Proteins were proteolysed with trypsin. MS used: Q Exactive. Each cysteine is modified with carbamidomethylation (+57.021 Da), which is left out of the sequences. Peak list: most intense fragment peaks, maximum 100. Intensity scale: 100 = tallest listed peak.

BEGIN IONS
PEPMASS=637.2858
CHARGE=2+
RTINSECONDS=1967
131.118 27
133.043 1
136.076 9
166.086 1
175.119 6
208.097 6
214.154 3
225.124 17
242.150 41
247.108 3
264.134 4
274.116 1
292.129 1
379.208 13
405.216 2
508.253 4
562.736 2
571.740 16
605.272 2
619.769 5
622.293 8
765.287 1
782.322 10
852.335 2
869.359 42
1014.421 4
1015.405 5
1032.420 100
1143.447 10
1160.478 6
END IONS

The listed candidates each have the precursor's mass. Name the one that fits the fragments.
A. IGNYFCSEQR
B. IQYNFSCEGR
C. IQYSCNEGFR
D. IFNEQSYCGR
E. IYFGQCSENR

Answer: C
b and y ions matched in the spectrum: 2 for A, 6 for B, 10 for C, 2 for D and 2 for E.

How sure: 99%
Ions assigned:
* 175.119 = y1
* 379.208 = y3
* 508.253 = y4
* 622.293 = y5
* 782.322 = y6
* 869.359 = y7
* 1032.420 = y8
* 1160.478 = y9
* 242.150 = b2
* 405.216 = b3
* 605.272 = y5-NH3
* 852.335 = y7-NH3
* 1143.447 = y9-NH3
* 571.740 = y9-H2O^2+
* 225.124 = b2-NH3
* 214.154 = a2
* 264.134 = int(QY-CO)
* 292.129 = int(QY)
* 133.043 = imm C(cam)
* 136.076 = imm Y